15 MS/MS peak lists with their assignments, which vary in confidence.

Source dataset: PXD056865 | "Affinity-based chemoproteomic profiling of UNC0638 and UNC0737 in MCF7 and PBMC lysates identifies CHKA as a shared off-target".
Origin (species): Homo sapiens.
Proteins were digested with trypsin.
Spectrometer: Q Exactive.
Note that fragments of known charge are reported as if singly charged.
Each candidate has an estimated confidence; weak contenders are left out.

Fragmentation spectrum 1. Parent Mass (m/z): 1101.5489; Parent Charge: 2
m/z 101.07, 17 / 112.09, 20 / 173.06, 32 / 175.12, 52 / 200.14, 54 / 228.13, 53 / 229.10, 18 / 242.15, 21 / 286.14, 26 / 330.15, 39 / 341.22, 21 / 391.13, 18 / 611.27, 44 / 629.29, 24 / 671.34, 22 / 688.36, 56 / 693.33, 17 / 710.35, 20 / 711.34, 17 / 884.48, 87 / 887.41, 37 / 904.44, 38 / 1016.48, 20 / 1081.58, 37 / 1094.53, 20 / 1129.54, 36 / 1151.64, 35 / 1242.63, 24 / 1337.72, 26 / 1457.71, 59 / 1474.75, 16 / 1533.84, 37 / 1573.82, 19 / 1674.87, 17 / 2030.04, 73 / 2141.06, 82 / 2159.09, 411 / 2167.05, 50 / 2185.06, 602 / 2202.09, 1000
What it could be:
- (+43.01)-ELQNTVSQLLESEGWNRR [40%]
What each peak is: {"Imm-Q": 101.07, "Imm-R-17": 112.09, "b1": 173.06, "y1": 175.12, "b2": 286.14, "b5-18": 611.27, "b5": 629.29, "y5-17": 671.34, "y5": 688.36, "b6-18": 710.35, "b6-17": 711.34, "y7-17": 887.41, "y7": 904.44, "y9-17": 1129.54, "y10-17": 1242.63, "y12-17": 1457.71, "y12": 1474.75, "y13": 1573.82, "y14": 1674.87, "y17": 2030.04, "parent": 2202.09}

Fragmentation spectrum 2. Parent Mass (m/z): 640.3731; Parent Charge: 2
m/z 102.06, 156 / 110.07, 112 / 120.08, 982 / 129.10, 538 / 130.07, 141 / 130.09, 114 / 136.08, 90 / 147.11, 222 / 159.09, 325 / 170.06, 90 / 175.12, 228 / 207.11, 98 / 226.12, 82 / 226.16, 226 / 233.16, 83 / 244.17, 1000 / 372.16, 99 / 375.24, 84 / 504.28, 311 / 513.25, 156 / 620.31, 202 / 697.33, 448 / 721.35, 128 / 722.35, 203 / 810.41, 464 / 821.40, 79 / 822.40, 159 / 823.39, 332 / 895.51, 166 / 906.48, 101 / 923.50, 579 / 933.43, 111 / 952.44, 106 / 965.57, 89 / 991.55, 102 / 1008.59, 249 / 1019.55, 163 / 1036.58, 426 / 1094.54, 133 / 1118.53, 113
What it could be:
- (+43.01)-GRDPVEILIPK [45%]
What each peak is: {"Imm-E": 102.06, "y1-18": 129.10, "y1-17": 130.09, "y1": 147.11, "y2-18": 226.16, "y2": 244.17, "b3": 372.16, "b6": 697.33, "b7": 810.41, "a8": 895.51, "b8-17": 906.48, "b8": 923.50, "a9": 1008.59, "b9-17": 1019.55, "b9": 1036.58}

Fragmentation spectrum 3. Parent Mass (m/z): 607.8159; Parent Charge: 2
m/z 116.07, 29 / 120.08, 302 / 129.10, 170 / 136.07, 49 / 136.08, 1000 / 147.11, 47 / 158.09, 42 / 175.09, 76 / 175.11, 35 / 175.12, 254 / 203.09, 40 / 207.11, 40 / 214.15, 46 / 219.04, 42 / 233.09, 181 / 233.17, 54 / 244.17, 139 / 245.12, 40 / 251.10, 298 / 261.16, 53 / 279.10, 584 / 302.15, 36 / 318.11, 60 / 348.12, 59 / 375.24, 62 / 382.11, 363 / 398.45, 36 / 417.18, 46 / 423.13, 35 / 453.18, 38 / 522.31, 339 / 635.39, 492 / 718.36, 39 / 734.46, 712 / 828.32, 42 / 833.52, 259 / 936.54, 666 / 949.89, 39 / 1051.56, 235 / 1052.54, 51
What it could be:
- YDCVVLFLSR [99%]
Calculated mass: 1213.6165 Da
Precursor mass error: +0.6 ppm
Protein match: Histone-lysine N-methyltransferase EHMT1 (EHMT1, Q9H9B1)
Residues: 952-961
What each peak is: {"Imm-F": 120.08, "Imm-Y": 136.08, "y1-17": 158.09, "internal-CV-28": 175.09, "y1": 175.12, "internal-CV": 203.09, "internal-DC": 219.04, "internal-LF-28": 233.17, "y2-17": 245.12, "a2": 251.10, "internal-LF": 261.16, "b2": 279.10, "internal-CVV": 302.15, "internal-DCV": 318.11, "y3": 375.24, "b3": 382.11, "internal-DCVV": 417.18, "y4": 522.31, "y5": 635.39, "y6": 734.46, "y7": 833.52, "y8": 936.54, "y9": 1051.56}

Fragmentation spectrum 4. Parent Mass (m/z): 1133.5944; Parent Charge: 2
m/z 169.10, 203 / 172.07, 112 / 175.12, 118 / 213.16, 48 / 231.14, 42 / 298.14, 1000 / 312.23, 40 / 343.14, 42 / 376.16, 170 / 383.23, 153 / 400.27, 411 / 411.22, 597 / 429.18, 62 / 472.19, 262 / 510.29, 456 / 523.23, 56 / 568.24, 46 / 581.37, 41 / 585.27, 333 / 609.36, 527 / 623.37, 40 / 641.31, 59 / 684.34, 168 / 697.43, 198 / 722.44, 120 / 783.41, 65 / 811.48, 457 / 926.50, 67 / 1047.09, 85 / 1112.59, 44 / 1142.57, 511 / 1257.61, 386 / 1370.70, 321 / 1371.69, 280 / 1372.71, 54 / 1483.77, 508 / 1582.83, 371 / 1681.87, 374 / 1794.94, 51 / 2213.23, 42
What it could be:
- (+43.01)-MPAEIVVLLDSEDNPSLPKR [40%]
What each peak is: {"internal-PA": 169.10, "y1": 175.12, "internal-IV": 213.16, "internal-PAE": 298.14, "internal-IVV": 312.23, "b3": 343.14, "y3": 400.27, "internal-PAEI": 411.22, "b4": 472.19, "internal-PAEIV": 510.29, "b5": 585.27, "internal-PAEIVV": 609.36, "b6": 684.34, "y6": 697.43, "b7": 783.41, "y7": 811.48, "y8": 926.50, "y10": 1142.57, "y11": 1257.61, "y12": 1370.70, "y13": 1483.77, "y14": 1582.83}

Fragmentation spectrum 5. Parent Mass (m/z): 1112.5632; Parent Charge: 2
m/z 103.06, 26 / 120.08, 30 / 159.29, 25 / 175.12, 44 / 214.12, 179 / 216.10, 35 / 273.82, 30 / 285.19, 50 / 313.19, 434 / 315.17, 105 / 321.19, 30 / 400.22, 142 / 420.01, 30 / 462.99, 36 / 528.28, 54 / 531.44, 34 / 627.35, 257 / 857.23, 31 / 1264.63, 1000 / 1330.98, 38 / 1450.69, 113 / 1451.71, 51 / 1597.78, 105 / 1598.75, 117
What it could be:
- (+43.01)-GLVSQVFWPGTFTQEVMVR [40%]
What each peak is: {"Imm-F": 120.08, "y1": 175.12, "b2": 214.12, "internal-SQ": 216.10, "a3": 285.19, "b3": 313.19, "internal-VSQ": 315.17, "b4": 400.22, "b5": 528.28, "b6": 627.35, "y11": 1264.63, "y13": 1597.78}

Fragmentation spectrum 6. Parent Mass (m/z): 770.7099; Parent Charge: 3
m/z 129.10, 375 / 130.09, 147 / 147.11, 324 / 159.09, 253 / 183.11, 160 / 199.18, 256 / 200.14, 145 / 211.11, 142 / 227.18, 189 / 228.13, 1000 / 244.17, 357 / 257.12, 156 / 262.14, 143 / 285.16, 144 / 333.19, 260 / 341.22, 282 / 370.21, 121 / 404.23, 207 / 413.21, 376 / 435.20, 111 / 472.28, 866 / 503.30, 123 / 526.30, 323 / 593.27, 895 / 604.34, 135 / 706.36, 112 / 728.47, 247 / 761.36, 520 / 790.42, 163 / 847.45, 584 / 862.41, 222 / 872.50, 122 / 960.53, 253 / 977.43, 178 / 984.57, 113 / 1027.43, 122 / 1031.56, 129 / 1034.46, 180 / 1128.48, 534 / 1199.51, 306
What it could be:
- RYDSAPATDGSGTALGWTVAWK [99%]
Calculated mass: 2309.1077 Da
Precursor mass error: +0.1 ppm
Protein match: Streptavidin (P22629)
Residues: 83-104
What each peak is: {"y1-18": 129.10, "y1-17": 130.09, "y1": 147.11, "Imm-W": 159.09, "y2": 333.19, "y3": 404.23, "b3": 435.20, "y4": 503.30, "b5": 593.27, "y5": 604.34, "b7": 761.36, "y6": 790.42, "y7": 847.45, "b8": 862.41, "y8": 960.53, "b9": 977.43, "y9": 1031.56, "b10": 1034.46}

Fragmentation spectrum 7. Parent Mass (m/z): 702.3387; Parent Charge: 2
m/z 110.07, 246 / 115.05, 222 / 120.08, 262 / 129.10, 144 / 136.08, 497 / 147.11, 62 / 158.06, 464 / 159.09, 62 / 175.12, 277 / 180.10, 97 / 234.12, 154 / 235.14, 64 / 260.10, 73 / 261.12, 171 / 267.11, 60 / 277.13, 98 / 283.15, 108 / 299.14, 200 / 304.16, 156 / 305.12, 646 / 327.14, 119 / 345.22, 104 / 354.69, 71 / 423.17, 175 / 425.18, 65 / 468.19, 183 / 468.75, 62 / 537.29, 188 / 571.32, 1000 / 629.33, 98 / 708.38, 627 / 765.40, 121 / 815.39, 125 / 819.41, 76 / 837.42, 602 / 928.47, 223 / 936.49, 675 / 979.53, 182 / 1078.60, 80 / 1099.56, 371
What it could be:
- (+43.01)-NFYVEHPEVAR [90%]
Calculated mass: 1402.6630 Da
Precursor mass error: -0.1 ppm
Protein match: Probable ATP-dependent RNA helicase DDX17 (DDX17, Q92841)
Residues: 133-143
What each peak is: {"Imm-H": 110.07, "Imm-F": 120.08, "Imm-Y": 136.08, "b1": 158.06, "y1": 175.12, "internal-EH": 267.11, "a2": 277.13, "b2": 305.12, "y3": 345.22, "y6^2": 354.69, "b3": 468.19, "y8^2": 468.75, "y5": 571.32, "y6": 708.38, "y7-18": 819.41, "y7": 837.42, "y8": 936.49, "y9": 1099.56}

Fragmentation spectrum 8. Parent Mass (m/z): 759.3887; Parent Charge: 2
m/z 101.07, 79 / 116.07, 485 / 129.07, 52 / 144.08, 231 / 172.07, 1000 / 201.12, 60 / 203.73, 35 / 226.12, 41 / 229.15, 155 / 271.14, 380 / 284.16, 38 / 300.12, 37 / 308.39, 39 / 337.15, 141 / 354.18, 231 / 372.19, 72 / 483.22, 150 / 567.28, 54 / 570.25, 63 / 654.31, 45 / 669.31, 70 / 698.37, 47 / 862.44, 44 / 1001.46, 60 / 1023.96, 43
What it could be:
- (+43.01)-QVTESVSDSITVLP [40%]
What each peak is: {"Imm-Q": 101.07, "y1": 116.07, "a1": 144.08, "b1": 172.07, "internal-VT": 201.12, "y2": 229.15, "b2": 271.14, "b3-18": 354.18, "b3": 372.19, "b4-18": 483.22, "b5-18": 570.25, "b6-18": 669.31}

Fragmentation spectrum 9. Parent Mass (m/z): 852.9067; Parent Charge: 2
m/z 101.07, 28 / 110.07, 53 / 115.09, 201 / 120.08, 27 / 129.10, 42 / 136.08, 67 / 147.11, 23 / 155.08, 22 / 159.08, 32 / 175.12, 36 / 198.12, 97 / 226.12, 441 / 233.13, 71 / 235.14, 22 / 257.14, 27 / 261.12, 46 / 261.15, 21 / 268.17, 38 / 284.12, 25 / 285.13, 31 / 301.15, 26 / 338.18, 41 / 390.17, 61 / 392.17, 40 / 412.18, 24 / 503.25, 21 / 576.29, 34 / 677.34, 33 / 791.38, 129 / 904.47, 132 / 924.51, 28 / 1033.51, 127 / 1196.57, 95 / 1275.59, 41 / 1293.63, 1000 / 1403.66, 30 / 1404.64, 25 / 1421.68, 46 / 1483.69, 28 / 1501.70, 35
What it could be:
- DAPQPYELNTAINCR [99%]
Calculated mass: 1703.7937 Da
Precursor mass error: +3.0 ppm
Protein match: 7SK snRNA methylphosphate capping enzyme (MEPCE, Q7L2J0)
Residues: 311-325
What each peak is: {"Imm-Q": 101.07, "Imm-Y": 136.08, "a2": 159.08, "y1": 175.12, "internal-PQ-28": 198.12, "internal-PQ": 226.12, "internal-PY-28": 233.13, "internal-PY": 261.12, "b3": 284.12, "internal-PYE": 390.17, "y3": 392.17, "b4": 412.18, "internal-PYEL": 503.25, "y5": 576.29, "y6": 677.34, "y7": 791.38, "y8": 904.47, "y9": 1033.51, "y10": 1196.57, "y11": 1293.63, "y12-18": 1403.66, "y12": 1421.68, "y13-17": 1501.70}

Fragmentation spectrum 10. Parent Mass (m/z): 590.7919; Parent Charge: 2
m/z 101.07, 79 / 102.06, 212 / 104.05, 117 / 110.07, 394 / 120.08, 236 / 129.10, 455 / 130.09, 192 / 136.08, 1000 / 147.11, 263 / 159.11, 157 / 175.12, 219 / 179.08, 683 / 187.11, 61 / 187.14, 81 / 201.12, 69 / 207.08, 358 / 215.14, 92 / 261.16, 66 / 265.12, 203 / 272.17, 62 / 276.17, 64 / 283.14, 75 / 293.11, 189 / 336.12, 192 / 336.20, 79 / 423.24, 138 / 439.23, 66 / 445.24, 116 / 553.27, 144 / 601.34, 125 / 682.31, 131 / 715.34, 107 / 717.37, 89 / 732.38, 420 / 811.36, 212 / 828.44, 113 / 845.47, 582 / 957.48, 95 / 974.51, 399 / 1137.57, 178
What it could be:
- (+43.01)-YELMRPSNK [85%]
Calculated mass: 1179.5706 Da
Precursor mass error: -1.2 ppm
Protein match: Histone-lysine N-methyltransferase EHMT1 (EHMT1, Q9H9B1)
Residues: 560-568
What each peak is: {"Imm-E": 102.06, "Imm-M": 104.05, "y1-18": 129.10, "y1-17": 130.09, "Imm-Y": 136.08, "y1": 147.11, "a1": 179.08, "b1": 207.08, "y2": 261.16, "b2": 336.12, "y7^2": 423.24, "y4": 445.24, "y5": 601.34, "y6": 732.38, "y7-17": 828.44, "y7": 845.47, "y8-17": 957.48, "y8": 974.51}

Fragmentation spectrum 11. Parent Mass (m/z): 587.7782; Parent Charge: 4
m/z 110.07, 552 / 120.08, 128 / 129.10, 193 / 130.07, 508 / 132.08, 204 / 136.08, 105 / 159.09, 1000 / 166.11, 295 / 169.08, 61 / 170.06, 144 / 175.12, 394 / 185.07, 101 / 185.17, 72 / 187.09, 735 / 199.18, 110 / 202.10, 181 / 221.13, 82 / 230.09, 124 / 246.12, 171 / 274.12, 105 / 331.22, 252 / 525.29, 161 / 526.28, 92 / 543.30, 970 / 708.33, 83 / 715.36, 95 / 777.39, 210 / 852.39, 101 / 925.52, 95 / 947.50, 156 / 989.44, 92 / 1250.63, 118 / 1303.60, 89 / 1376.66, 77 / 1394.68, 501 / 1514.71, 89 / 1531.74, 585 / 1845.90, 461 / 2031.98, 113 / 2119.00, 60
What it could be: unknown

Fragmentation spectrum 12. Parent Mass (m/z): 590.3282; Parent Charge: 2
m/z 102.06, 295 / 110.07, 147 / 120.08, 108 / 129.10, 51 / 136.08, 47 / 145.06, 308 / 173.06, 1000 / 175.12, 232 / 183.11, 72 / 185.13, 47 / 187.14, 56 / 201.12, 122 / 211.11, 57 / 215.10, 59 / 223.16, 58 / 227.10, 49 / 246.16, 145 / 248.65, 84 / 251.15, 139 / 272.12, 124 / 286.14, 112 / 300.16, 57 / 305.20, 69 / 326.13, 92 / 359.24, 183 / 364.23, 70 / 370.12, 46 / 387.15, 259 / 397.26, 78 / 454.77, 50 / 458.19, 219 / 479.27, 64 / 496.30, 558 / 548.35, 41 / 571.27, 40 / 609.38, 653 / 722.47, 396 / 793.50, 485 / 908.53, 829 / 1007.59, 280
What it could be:
- (+43.01)-EVDALLHLAR [90%]
Calculated mass: 1178.6408 Da
Precursor mass error: +0.9 ppm
Protein match: Kinesin-like protein KIFC1 (KIFC1, Q9BW19)
Residues: 512-521
What each peak is: {"Imm-E": 102.06, "Imm-H": 110.07, "a1": 145.06, "b1": 173.06, "y1": 175.12, "internal-AL": 185.13, "internal-VD": 215.10, "internal-LH-28": 223.16, "y2": 246.16, "internal-LH": 251.15, "b2": 272.12, "internal-VDA": 286.14, "internal-DAL": 300.16, "y5^2": 305.20, "y3": 359.24, "internal-LLH": 364.23, "b3": 387.15, "y7^2": 397.26, "y8^2": 454.77, "b4": 458.19, "y4-17": 479.27, "y4": 496.30, "b5": 571.27, "y5": 609.38, "y6": 722.47, "y7": 793.50, "y8": 908.53, "y9": 1007.59}

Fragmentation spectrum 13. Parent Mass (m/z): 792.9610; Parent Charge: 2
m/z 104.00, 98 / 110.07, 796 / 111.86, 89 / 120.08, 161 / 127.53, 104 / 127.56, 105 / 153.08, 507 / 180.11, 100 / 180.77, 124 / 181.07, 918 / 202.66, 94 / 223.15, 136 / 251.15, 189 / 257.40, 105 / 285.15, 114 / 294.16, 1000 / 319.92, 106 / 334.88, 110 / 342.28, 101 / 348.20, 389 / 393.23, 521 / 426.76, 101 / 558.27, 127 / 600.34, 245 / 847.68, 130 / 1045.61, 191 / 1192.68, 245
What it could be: not identified

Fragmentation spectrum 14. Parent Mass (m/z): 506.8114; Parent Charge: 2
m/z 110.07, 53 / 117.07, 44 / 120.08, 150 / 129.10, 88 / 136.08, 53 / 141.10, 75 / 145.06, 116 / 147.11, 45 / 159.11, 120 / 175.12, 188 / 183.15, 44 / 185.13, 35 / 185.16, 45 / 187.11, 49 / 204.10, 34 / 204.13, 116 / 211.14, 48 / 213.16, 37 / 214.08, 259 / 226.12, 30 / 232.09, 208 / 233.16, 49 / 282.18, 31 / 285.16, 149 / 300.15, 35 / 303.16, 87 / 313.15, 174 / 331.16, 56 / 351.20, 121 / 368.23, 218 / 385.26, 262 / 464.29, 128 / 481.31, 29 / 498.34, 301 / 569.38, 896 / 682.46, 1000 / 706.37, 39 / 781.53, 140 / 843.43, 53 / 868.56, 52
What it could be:
- SGSVLALPLR [99%]
Calculated mass: 1011.6077 Da
Precursor mass error: +0.6 ppm
Protein match: Ribosomal oxygenase 1 (RIOX1, Q9H6W3)
Residues: 26-35
What each peak is: {"a2": 117.07, "b2": 145.06, "internal-SV-28": 159.11, "y1": 175.12, "internal-LP-28": 183.15, "internal-LA": 185.13, "internal-VL-28": 185.16, "internal-SV": 187.11, "a3": 204.10, "internal-LP": 211.14, "internal-VL": 213.16, "b3-18": 214.08, "b3": 232.09, "internal-ALP": 282.18, "a4": 303.16, "b4-18": 313.15, "b4": 331.16, "y3-17": 368.23, "y3": 385.26, "y4-17": 481.31, "y4": 498.34, "y5": 569.38, "y6": 682.46, "y7": 781.53, "y8": 868.56}

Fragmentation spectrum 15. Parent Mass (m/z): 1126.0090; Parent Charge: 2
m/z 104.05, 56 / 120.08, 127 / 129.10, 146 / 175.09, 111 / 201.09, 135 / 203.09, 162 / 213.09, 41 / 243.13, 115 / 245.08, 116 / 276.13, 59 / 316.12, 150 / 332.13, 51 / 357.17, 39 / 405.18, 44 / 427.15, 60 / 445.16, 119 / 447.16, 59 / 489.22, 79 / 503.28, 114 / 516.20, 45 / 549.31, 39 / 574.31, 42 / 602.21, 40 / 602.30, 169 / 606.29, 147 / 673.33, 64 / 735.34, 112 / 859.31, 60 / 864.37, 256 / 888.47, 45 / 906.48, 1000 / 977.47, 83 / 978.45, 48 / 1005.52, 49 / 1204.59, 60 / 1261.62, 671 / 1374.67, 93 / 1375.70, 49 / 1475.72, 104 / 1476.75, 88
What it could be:
- MAEDEAETIGNLIEECGGLEK [99%]
Calculated mass: 2250.0032 Da
Precursor mass error: +0.1 ppm
Protein match: Importin subunit alpha-3 (KPNA4, O00629)
Residues: 441-461
What each peak is: {"Imm-M": 104.05, "y1-18": 129.10, "a2": 175.09, "internal-AE": 201.09, "b2": 203.09, "internal-IE": 243.13, "internal-ED": 245.08, "internal-AED": 316.12, "b3": 332.13, "internal-GGLE": 357.17, "internal-AEDE": 445.16, "b4": 447.16, "y5": 503.28, "y6": 606.29, "y7": 735.34, "b8-18": 859.31, "y8": 864.37, "y9": 977.47, "y11": 1204.59, "y12": 1261.62, "y13": 1374.67, "y14": 1475.72}